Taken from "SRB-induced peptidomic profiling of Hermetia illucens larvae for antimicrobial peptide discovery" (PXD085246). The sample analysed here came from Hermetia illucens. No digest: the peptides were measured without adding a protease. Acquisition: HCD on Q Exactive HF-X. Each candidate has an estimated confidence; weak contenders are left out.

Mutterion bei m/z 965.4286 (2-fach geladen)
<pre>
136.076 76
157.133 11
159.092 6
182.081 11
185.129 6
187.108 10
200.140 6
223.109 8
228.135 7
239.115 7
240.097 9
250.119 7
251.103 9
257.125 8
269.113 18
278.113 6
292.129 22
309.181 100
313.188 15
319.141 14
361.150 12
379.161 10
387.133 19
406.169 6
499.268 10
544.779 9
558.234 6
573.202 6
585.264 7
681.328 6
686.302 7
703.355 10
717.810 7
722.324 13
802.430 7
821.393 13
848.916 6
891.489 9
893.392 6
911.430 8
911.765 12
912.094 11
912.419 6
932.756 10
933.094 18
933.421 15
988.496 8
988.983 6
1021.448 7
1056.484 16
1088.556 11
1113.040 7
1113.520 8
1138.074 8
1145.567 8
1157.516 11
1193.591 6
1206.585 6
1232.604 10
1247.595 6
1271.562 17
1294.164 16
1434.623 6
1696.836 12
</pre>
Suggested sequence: GAYSYTDKDGVNYQVSY
How sure: good
PTMs: none
Molecular formula: C86H120N20O31
Calculated mass: 1928.8428 Da
Backbone bonds with an ion: 7 of 16
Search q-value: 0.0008
Protein match: Uncharacterized protein (HERILL_LOCUS6160, A0A7R8UMF6)
Location: 72-88
Taxon: Hermetia illucens
Precursor neutral mass: 1928.843 Da
Order not fixed by the main ion series: G1-Y3, Y5-V11, Q14-V15
Peaks accounted for:
mz,ion
136.076,immonium Y
182.081,y1
251.103,y2-H2O
269.113,y2
292.129,b3
361.150,b4-H2O
379.161,b4
406.169,internal NYQ
686.302,y12-NH3^2
717.810,b13^2
911.430,y8-H2O
912.419,y8-NH3
1157.516,b11
1271.562,b12
1434.623,b13